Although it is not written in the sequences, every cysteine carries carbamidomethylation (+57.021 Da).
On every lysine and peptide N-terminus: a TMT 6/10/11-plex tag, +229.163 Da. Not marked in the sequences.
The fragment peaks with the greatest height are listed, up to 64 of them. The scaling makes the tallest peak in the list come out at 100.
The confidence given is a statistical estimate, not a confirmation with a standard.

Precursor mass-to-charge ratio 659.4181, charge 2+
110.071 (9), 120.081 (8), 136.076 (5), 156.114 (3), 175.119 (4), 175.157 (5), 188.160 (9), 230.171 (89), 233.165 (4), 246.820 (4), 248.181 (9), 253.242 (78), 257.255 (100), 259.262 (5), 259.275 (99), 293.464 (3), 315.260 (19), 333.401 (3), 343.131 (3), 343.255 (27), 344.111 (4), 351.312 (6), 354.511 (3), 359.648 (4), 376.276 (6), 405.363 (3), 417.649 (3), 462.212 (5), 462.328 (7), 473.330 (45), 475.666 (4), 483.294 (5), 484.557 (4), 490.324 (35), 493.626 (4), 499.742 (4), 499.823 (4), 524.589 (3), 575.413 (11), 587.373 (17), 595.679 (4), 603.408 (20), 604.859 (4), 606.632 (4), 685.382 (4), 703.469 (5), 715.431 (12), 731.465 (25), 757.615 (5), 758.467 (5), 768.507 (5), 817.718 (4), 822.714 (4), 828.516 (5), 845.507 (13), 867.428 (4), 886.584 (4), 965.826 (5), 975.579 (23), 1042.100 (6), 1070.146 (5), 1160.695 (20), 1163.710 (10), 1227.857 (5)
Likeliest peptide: IFIQNPK
ID confidence: firm
Mods: only the fixed ones | Molecular formula: C57[13C]8H106N12[15N]2O14 | Monoisotopic mass: 1316.8222 Da | Precursor mass error: -0.4 ppm | Share of listed intensity explained: 42% | Source protein: Myosin I (MGAL_10B086780, A0A8B6BF42) | Position in protein: 691-697 | Precursor neutral mass: 1316.822 Da | Stretches of unproven order: none
Ion assignments:
110.071 9 unknown
120.081 8 F immonium
136.076 5 unknown
156.114 3 unknown
175.119 4 unknown
175.157 5 unknown
188.160 9 unknown
230.171 89 intact tag
233.165 4 unknown
246.820 4 unknown
248.181 9 unknown
253.242 78 unknown
257.255 100 unknown
259.262 5 unknown
259.275 99 unknown
293.464 3 unknown
315.260 19 a1
333.401 3 unknown
343.131 3 unknown
343.255 27 b1
344.111 4 unknown
351.312 6 unknown
354.511 3 unknown
359.648 4 unknown
376.276 6 y1
405.363 3 unknown
417.649 3 unknown
462.212 5 unknown
462.328 7 a2
473.330 45 y2
475.666 4 unknown
483.294 5 unknown
484.557 4 unknown
490.324 35 b2
493.626 4 unknown
499.742 4 unknown
499.823 4 unknown
524.589 3 unknown
575.413 11 a3
587.373 17 y3
595.679 4 unknown
603.408 20 b3
604.859 4 unknown
606.632 4 unknown
685.382 4 unknown
703.469 5 a4
715.431 12 y4
731.465 25 b4
757.615 5 unknown
758.467 5 unknown
768.507 5 unknown
817.718 4 unknown
822.714 4 unknown
828.516 5 y5
845.507 13 b5
867.428 4 unknown
886.584 4 unknown
965.826 5 unknown
975.579 23 y6
1042.100 6 unknown
1070.146 5 unknown
1160.695 20 unknown
1163.710 10 unknown
1227.857 5 unknown

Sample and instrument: organism=Mytilus galloprovincialis. Peptides were generated by digestion with trypsin. Measured on LTQ Orbitrap Elite.